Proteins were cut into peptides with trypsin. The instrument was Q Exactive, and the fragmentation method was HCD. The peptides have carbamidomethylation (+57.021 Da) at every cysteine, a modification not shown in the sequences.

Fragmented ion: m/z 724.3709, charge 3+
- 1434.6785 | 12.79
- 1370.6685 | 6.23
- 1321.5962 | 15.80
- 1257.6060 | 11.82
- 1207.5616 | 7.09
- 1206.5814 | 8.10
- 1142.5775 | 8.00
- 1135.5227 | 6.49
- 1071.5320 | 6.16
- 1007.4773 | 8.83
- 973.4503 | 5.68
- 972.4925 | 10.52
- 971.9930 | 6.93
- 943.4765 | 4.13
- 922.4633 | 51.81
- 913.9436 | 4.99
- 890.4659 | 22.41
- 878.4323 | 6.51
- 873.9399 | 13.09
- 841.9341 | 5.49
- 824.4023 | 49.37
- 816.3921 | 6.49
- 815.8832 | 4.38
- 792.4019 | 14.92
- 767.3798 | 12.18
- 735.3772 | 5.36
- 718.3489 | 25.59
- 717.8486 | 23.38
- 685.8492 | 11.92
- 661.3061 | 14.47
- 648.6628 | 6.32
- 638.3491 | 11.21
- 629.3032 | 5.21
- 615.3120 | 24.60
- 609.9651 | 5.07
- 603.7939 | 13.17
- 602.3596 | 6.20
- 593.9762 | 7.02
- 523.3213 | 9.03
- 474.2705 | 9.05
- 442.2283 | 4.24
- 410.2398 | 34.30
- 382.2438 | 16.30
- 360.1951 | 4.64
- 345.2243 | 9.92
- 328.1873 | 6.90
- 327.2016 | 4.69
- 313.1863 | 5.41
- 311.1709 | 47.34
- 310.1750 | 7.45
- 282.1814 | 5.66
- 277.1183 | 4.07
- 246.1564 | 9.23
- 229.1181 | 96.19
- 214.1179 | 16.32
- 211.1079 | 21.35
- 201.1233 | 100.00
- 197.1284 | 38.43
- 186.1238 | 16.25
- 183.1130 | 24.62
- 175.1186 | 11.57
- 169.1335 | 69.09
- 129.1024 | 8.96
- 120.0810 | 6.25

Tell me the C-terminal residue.
Arginine, written R.

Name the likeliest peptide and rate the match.
#1 EVVPVNVLDAQEEM(+15.99)KEVAR [0.99]

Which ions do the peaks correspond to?
m/z 169.1335: VP-CO internal
m/z 175.1186: y1
m/z 186.1238: VN-CO internal
m/z 197.1284: VP internal
m/z 201.1233: a2
m/z 211.1079: b2-H2O
m/z 214.1179: VN internal
m/z 229.1181: b2
m/z 246.1564: y2
m/z 310.1750: b3-H2O
m/z 311.1709: PVN internal
m/z 313.1863: VNV internal
m/z 327.2016: NVL internal
m/z 328.1873: b3
m/z 345.2243: y3
m/z 410.2398: VPVN internal
m/z 442.2283: NVLD internal
m/z 474.2705: y4
m/z 523.3213: PVNVL internal
m/z 602.3596: y5
m/z 603.7939: y10²⁺
m/z 615.3120: y16³⁺
m/z 629.3032: y11-CH4SO²⁺
m/z 638.3491: b6
m/z 661.3061: y11²⁺
m/z 685.8492: y12-CH4SO²⁺
m/z 717.8486: y12²⁺
m/z 718.3489: y12²⁺+i
m/z 735.3772: y13-CH4SO²⁺
m/z 767.3798: y13²⁺
m/z 792.4019: y14-CH4SO²⁺
m/z 815.8832: y14-NH3²⁺
m/z 816.3921: y14-NH3²⁺+i
m/z 824.4023: y14²⁺
m/z 841.9341: y15-CH4SO²⁺
m/z 873.9399: y15²⁺
m/z 878.4323: y7
m/z 890.4659: y16-CH4SO²⁺
m/z 913.9436: b16²⁺
m/z 922.4633: y16²⁺
m/z 943.4765: y8-CH4SO
m/z 971.9930: y17²⁺
m/z 972.4925: y17²⁺+i
m/z 1007.4773: y8
m/z 1135.5227: y9
m/z 1142.5775: y10-CH4SO
m/z 1206.5814: y10
m/z 1257.6060: y11-CH4SO
m/z 1321.5962: y11
m/z 1434.6785: y12